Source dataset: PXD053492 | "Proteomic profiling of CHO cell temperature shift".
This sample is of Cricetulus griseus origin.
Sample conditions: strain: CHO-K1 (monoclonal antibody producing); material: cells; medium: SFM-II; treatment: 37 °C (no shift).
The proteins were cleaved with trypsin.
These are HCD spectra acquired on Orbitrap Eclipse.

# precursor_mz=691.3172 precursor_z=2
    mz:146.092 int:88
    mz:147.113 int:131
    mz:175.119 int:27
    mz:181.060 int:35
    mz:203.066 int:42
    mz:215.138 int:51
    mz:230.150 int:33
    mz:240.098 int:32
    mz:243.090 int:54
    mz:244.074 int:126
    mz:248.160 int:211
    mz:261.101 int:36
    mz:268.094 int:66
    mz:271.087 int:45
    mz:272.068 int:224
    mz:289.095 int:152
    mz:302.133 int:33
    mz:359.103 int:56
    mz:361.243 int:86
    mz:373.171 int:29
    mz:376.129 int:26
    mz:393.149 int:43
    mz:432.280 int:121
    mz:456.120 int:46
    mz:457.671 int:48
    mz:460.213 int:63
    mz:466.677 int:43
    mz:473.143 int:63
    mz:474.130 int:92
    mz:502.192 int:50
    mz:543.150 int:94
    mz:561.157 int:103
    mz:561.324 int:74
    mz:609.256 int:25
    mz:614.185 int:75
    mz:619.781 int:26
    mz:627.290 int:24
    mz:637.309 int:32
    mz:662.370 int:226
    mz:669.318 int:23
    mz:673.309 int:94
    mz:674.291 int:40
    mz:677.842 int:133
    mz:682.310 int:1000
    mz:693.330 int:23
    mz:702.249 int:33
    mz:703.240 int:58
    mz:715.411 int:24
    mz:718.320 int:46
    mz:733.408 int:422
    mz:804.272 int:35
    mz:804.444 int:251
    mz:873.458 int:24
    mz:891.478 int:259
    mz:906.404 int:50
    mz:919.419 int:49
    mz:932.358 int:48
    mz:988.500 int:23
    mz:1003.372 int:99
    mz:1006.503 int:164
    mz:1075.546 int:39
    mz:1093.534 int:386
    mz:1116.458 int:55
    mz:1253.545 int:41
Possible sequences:
  QC[Carbamidomethyl]SDSAATEALTK, 0.99
Chemical formula: C54H92N16O24S; Monoisotopic mass: 1380.6191 Da; Precursor error: +0.5 ppm; Intensity explained: 74%; Residues whose order the peaks leave open: none
Labelled peaks:
147.11	y_1
203.07	int(SD)
215.14	int(LT)
230.15	y_2-18
248.16	y_2
261.10	a_2
271.09	b_2-18
272.07	b_2-17
289.10	b_2
302.13	int(ATE)
359.10	b_3-17
361.24	y_3
373.17	int(AATE)
376.13	b_3
432.28	y_4
473.14	b_4-18
474.13	b_4-17
561.16	b_5-17
561.32	y_5
627.29	y_12^2+
662.37	y_6
682.31	prec-18^2+
702.25	b_7-18
703.24	b_7-17
733.41	y_7
804.44	y_8
873.46	y_9-18
891.48	y_9
988.50	y_10-18
1003.37	b_10-18
1006.50	y_10
1093.53	y_11
1116.46	b_11-18